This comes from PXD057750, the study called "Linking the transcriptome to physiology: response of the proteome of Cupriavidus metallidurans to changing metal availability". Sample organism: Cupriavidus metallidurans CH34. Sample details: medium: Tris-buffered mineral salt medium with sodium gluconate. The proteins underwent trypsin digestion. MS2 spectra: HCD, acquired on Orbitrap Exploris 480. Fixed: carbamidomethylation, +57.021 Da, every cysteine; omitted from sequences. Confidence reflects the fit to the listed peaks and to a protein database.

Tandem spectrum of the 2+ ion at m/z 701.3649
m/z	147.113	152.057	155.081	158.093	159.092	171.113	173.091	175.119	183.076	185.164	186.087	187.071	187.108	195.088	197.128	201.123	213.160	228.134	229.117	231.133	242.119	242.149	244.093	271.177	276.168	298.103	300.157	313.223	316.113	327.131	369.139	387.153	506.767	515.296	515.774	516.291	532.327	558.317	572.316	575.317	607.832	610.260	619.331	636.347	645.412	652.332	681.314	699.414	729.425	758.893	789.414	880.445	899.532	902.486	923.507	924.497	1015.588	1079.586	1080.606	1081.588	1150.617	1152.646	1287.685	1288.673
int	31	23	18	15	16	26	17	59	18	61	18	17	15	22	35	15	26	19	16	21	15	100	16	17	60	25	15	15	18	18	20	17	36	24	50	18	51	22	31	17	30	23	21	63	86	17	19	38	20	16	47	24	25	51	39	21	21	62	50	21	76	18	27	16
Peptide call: EADALLDVLADTR, probability 99%
Mods: none
Theoretical neutral mass: 1400.7147 Da
Mass error: +0.4 ppm
Cleavages seen: 7 of 12
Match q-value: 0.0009
From protein: LPS-assembly lipoprotein LptE (rlpB, Q1LJ31)
Location: 74-86
Protein's organism: Cupriavidus metallidurans
Observed mass: 1400.715 Da
Residues whose order the peaks leave open: E1-D3, D7-V8, L9-D11
What each peak is: y2 at 276.168; y1 at 175.119; y8 at 902.486; y7 at 789.414; b3-H2O at 298.103; y9 at 1015.588; b4-H2O at 369.139; b2-H2O at 183.076; b3 at 316.113; a2 at 173.091; y5 at 575.317; b4 at 387.153; y1-NH3 at 158.093; internal DAL at 300.157
Probably mixed in: AGLVGADGATHAGVYDIPFLR, 3+, precursor 700.70. Ions: b3 at 242.149; y4 at 532.327; y5 at 645.412; y7 at 923.507; y9 at 1079.586; y11 at 1287.685